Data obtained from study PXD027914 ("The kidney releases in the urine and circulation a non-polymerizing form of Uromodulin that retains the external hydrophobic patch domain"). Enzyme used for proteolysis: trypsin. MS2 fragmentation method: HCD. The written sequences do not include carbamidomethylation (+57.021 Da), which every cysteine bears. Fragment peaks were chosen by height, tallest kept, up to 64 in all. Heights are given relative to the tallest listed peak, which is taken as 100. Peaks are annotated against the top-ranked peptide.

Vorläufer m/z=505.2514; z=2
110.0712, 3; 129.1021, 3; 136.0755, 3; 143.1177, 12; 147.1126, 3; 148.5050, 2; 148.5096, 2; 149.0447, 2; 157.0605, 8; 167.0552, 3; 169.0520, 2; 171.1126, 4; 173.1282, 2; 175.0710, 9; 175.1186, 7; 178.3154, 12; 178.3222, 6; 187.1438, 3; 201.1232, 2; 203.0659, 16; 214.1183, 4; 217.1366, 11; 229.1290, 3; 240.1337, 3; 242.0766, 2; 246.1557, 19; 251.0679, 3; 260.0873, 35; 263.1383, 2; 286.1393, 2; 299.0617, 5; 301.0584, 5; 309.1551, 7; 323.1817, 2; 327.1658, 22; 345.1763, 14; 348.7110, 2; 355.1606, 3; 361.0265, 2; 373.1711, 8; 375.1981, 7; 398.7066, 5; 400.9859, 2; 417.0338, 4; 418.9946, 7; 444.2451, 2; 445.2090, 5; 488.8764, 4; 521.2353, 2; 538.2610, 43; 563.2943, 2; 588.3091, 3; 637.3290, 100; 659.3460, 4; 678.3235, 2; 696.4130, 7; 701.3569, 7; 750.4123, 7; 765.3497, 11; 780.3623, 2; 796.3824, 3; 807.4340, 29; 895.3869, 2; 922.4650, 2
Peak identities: 136.0755 = immonium Y; 143.1177 = int. GI-CO; 171.1126 = int. GI; 175.0710 = a2; 175.1186 = y1; 203.0659 = b2; 229.1290 = y2-NH3; 242.0766 = b3-H2O; 246.1557 = y2; 260.0873 = b3; 263.1383 = int. VY; 286.1393 = int. DGI; 345.1763 = a4; 355.1606 = b4-H2O; 373.1711 = b4; 375.1981 = y3; 521.2353 = y4-NH3; 538.2610 = y4; 637.3290 = y5; 750.4123 = y6; 807.4340 = y7; 922.4650 = y8
Likeliest peptide: SDGIVYEAR
Chance of being right: 99%
Formula: C43H68N12O16
Theoretical neutral mass: 1008.4876 Da
Error: +0.6 ppm
Share of listed intensity explained: 63%
Cleavages seen: 8 of 8
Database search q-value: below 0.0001
Neutral mass: 1008.488 Da